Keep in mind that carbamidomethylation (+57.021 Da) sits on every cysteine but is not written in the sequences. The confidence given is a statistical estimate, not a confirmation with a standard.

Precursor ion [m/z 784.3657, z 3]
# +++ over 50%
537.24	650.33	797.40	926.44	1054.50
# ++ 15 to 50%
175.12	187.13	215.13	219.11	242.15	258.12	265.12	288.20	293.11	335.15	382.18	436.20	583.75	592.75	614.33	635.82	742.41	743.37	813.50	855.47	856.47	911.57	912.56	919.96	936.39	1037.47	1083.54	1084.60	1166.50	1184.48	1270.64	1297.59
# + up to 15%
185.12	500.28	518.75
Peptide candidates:
  YEAAKDEEFTLQEFLTTCR: near certain, 99%
Formula: C103H155N25O36S
Calculated monoisotopic mass: 2350.0787 Da
Precursor error: -1.5 ppm
Share of listed intensity explained: 59%
Cleavages seen: 11 of 18
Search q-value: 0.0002
Observed mass: 2350.075 Da
Matched peaks: 175.12 -> y1, 242.15 -> int LQ, 265.12 -> a2, 293.11 -> b2, 335.15 -> y2, 436.20 -> y3, 518.75 -> y8-H2O++, 537.24 -> y4, 583.75 -> b10-H2O++, 592.75 -> b10++, 650.33 -> y5, 797.40 -> y6, 926.44 -> y7, 936.39 -> b8, 1037.47 -> y8-NH3, 1054.50 -> y8, 1166.50 -> b10-H2O, 1297.59 -> b11

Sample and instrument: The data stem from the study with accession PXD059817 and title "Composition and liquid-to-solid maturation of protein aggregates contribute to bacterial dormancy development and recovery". Sample organism: Escherichia coli. The digestion used trypsin. Instrument: Q Exactive HF.